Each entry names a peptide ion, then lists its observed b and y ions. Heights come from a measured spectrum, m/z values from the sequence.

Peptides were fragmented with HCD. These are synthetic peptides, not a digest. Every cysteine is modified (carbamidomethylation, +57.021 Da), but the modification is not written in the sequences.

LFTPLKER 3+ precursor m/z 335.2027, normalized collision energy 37
175.1190[91] [y1],
261.1598[3] [b2],
273.1739[3] [y4++],
304.1616[24] [y2],
321.7003[39] [y5++],
372.2242[7] [y6++],
432.2565[91] [y3],
545.3406[97] [y4],
642.3933[100] [y5],
743.4410[3] [y6]

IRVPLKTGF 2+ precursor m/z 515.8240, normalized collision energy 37
166.0863[62] [y1],
223.1077[51] [y2],
233.6604[3] [b4++],
270.1924[34] [b2],
324.1554[17] [y3],
354.2500[3] [b6++],
369.2609[38] [b3],
381.2314[5] [y7++],
404.7738[50] [b7++],
433.2845[22] [b8++],
452.2504[13] [y4],
459.2820[2] [y8++],
466.3136[5] [b4],
565.3344[1] [y5],
579.3977[96] [b5],
662.3872[8] [y6],
707.4927[100] [b6],
761.4556[4] [y7],
808.5403[3] [b7],
865.5618[3] [b8],
917.5567[1] [y8]

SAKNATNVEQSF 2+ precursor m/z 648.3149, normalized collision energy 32
159.0764[9] [b2],
166.0863[96] [y1],
253.1183[100] [y2],
287.1714[5] [b3],
344.1747[10] [b7++],
381.1768[15] [y3],
393.7089[14] [b8++],
401.2143[14] [b4],
458.2302[9] [b9++],
472.2514[27] [b5],
510.2195[4] [y4],
522.2595[3] [b10++],
565.7755[8] [b11++],
573.2991[18] [b6],
687.3420[56] [b7],
786.4105[45] [b8],
915.4531[30] [b9],
1043.5116[15] [b10],
1137.5535[2] [y10]

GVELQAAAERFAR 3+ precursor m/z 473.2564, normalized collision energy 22
157.0972[16] [b2],
286.1397[8] [b3],
375.2063[5] [y6++],
399.2238[2] [b4],
410.7249[6] [y7++],
446.2434[16] [y8++],
510.2727[31] [y9++],
566.8147[39] [y10++],
622.3251[8] [b12++],
631.3360[100] [y11++]

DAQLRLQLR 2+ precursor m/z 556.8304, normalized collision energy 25
175.1190[12] [y1],
187.0713[2] [b2],
288.2030[1] [y2],
315.1299[3] [b3],
416.2616[2] [y3],
428.2140[2] [b4],
463.7983[2] [y7++],
499.3169[100] [y8++],
529.3456[3] [y4],
584.3151[3] [b5],
825.4577[3] [b7],
938.5418[7] [b8]